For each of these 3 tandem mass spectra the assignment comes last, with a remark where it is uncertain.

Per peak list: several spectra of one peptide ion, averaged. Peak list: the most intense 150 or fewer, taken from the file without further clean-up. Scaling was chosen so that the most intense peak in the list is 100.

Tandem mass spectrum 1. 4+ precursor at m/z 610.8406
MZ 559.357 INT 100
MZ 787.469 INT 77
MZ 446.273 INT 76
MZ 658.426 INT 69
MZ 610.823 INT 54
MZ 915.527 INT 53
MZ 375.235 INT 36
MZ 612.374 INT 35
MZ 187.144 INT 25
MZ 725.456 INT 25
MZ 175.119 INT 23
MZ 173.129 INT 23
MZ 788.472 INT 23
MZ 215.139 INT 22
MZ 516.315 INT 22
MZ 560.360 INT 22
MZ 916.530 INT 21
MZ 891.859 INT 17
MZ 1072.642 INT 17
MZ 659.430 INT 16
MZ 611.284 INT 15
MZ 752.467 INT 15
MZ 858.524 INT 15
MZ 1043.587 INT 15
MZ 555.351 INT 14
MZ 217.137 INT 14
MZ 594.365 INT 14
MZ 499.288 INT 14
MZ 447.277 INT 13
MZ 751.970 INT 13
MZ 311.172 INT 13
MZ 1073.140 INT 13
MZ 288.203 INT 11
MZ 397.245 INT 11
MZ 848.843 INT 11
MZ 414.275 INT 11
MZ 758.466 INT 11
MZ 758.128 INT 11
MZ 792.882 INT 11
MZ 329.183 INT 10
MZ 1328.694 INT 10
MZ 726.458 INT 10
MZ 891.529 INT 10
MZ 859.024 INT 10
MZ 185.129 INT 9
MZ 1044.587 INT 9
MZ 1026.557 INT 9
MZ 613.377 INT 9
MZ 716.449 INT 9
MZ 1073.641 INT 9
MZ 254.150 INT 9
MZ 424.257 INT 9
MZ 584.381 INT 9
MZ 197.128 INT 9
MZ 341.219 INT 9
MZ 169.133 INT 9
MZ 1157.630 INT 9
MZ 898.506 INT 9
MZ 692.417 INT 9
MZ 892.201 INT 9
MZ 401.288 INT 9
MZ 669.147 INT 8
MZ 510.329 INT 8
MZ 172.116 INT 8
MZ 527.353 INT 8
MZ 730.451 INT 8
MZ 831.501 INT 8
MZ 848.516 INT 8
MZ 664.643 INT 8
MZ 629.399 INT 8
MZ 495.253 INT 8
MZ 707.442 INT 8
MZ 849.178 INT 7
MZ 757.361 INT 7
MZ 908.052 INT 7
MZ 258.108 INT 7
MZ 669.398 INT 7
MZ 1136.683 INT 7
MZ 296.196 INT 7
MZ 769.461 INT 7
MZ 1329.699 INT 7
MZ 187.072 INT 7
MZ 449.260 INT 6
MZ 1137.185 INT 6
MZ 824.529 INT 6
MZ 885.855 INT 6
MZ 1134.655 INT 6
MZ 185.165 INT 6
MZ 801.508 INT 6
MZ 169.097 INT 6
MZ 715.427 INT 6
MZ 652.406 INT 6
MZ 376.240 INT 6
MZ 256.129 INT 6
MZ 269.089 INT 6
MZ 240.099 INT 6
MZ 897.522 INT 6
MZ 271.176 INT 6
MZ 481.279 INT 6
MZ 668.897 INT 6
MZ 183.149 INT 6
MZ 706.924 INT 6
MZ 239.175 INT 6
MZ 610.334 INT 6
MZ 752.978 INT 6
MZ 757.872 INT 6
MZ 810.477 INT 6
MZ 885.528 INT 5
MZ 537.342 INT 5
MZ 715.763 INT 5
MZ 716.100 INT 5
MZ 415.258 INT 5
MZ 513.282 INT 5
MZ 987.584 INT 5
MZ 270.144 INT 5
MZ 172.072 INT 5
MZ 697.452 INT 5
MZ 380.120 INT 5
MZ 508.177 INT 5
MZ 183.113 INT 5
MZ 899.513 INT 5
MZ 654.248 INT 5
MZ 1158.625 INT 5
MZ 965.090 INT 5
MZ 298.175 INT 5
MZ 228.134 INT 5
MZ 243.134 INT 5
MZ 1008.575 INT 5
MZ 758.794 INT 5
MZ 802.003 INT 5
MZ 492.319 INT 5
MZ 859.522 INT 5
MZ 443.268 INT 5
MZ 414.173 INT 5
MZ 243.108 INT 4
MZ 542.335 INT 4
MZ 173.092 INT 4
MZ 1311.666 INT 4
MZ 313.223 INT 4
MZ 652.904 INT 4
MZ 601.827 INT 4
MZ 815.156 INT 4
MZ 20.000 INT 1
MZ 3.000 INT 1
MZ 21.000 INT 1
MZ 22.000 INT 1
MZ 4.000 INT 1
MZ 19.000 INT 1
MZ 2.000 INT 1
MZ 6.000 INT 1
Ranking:
  AVITGLGIVSSIGN[+0.9840]NQQEVLASLR 0.70
  AVITGLGIVSSIGNN[+0.9840]QQEVLASLR 0.25
The doubt is over which residue is modified.
Annotation for the first candidate: y5 at 559.357, y7 at 787.469, y4 at 446.273, y6 at 658.426, y8 at 915.527, y3 at 375.235, int(IT-CO) at 187.144, b8 at 725.456, y1 at 175.119, y7 13C at 788.472, int(IT) at 215.139, y5 13C at 560.360, y8 13C at 916.530, y6 13C at 659.430, y9 at 1043.587, b6 at 555.351, b7-H2O at 594.365, y4 13C at 447.277, y2 at 288.203, int(TGLG) at 329.183, b8 13C at 726.458, int(LA) at 185.129, y9 13C at 1044.587, y9-NH3 at 1026.557, b5-H2O at 424.257, int(IT-H2O) at 197.128, int(GLGI) at 341.219, y10 at 1157.630, y8-NH3 at 898.506, a6 at 527.353, b8-H2O at 707.442, int(QE) at 258.108, y7-H2O at 769.461, y8-H2O^2+ at 449.260, b9 at 824.529, y3 13C at 376.240, int(QE-H2O) at 240.099, y8-H2O at 897.522, y2-NH3 at 271.176, b6-H2O at 537.342, a8 at 697.452, y8-NH3 13C at 899.513, y10 13C at 1158.625, int(GLG) at 228.134, int(NQ) at 243.108, y5-NH3 at 542.335, y12-H2O at 1311.666

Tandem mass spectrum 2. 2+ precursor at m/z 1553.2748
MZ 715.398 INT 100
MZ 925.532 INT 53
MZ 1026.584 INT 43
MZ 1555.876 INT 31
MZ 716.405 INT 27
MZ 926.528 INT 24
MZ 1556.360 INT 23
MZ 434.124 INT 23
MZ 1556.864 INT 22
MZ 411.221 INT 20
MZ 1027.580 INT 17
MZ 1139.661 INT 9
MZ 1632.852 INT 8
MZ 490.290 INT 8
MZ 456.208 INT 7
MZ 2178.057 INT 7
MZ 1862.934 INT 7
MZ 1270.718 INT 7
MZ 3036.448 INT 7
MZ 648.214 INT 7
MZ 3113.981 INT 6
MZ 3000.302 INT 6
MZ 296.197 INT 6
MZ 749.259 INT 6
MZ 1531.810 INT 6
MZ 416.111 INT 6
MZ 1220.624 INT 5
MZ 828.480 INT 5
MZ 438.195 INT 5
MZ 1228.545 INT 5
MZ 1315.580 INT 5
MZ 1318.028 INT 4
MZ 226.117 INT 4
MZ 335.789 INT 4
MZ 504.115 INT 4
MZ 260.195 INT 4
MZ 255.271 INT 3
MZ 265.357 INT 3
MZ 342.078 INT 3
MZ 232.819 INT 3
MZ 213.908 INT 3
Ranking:
  KCPVVDTWWQTETGGFMITPLPGATELK 0.90
Modifications: none
Annotation: y7 at 715.398, y9 at 925.532, y10 at 1026.584, y7 13C at 716.405, y9 13C at 926.528, int(PVVD) at 411.221, y10 13C at 1027.580, y11 at 1139.661, y16 at 1632.852, y4 at 490.290, int(PGATE) at 456.208, y18 at 1862.934, y12 at 1270.718, int(PVV) at 296.197, y15 at 1531.810, y8 at 828.480, int(PGA) at 226.117, y2 at 260.195

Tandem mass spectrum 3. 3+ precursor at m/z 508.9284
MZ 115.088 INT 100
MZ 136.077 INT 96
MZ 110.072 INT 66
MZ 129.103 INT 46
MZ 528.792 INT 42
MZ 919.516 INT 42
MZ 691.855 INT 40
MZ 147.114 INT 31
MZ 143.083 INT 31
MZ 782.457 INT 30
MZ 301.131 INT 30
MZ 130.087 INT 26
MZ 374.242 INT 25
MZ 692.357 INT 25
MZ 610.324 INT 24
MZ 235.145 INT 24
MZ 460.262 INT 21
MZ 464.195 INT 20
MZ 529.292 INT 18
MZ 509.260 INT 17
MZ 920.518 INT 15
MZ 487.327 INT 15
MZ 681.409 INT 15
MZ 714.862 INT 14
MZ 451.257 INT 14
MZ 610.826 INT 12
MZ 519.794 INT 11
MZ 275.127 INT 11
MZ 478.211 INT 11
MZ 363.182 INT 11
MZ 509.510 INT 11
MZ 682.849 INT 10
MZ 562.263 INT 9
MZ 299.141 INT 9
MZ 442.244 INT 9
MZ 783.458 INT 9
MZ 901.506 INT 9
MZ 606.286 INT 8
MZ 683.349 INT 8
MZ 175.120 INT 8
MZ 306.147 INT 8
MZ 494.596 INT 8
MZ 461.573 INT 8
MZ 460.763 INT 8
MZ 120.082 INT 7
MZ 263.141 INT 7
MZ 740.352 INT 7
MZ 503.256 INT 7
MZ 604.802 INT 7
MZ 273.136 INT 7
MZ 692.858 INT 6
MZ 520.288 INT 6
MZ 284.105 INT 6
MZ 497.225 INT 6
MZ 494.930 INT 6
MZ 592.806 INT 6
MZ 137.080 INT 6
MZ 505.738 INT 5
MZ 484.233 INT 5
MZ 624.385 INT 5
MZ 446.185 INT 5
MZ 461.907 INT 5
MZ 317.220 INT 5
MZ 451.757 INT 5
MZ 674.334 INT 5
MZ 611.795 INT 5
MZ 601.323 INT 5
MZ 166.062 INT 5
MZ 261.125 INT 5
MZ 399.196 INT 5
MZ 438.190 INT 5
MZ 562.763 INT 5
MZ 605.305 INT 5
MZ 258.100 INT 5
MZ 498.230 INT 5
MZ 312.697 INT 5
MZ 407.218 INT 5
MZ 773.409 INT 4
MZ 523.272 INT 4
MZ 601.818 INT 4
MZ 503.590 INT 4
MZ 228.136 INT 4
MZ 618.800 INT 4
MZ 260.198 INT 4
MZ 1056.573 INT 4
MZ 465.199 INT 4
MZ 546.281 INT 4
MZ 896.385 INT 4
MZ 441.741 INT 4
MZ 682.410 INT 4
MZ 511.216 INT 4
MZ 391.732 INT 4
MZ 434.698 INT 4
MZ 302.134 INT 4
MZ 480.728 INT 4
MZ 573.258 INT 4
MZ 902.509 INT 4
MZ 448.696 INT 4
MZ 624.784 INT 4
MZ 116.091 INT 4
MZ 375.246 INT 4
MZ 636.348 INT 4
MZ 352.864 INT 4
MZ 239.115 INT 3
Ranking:
  [+43.0058]-VYYHHTGHIGGIK 0.99
Modifications: carbamylation on the N-terminus
Annotation: a1 at 115.088, imm Y at 136.077, imm H at 110.072, y1-H2O at 129.103, y10^2+ at 528.792, y9 at 919.516, y12^2+ at 691.855, y1 at 147.114, b1 at 143.083, y8 at 782.457, int(YH) at 301.131, y1-NH3 at 130.087, y4 at 374.242, y12^2+ 13C at 692.357, y11^2+ at 610.324, y9^2+ at 460.262, int(YYH) at 464.195, y10^2+ 13C at 529.292, y9 13C at 920.518, y5 at 487.327, y7 at 681.409, y9-H2O^2+ at 451.257, y11^2+ 13C at 610.826, int(HH) at 275.127, y12-H2O^2+ at 682.849, y8 13C at 783.458, y9-H2O at 901.506, y12-H2O^2+ 13C at 683.349, b2 at 306.147, y12^3+ at 461.573, y9^2+ 13C at 460.763, parent-NH3^3+ at 503.256, int(YH-CO) at 273.136, y12^2+ 13C2 at 692.858, imm Y 13C at 137.080, y6 at 624.385, y12^3+ 13C at 461.907, y3 at 317.220, y9-H2O^2+ 13C at 451.757, y11-H2O^2+ at 601.323, int(YHH) at 438.190, y6^2+ at 312.697, y11^3+ at 407.218, y11-H2O^2+ 13C at 601.818, parent-NH3^3+ 13C at 503.590, int(IGG) at 228.136, y2 at 260.198, y10 at 1056.573, int(YYH) 13C at 465.199, y7 13C at 682.410, y8^2+ at 391.732, int(YH) 13C at 302.134, y9-H2O 13C at 902.509, a1 13C at 116.091, y4 13C at 375.246, y10^3+ at 352.864, int(HT) at 239.115

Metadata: The material is from Escherichia coli. Method used for fragmentation: HCD.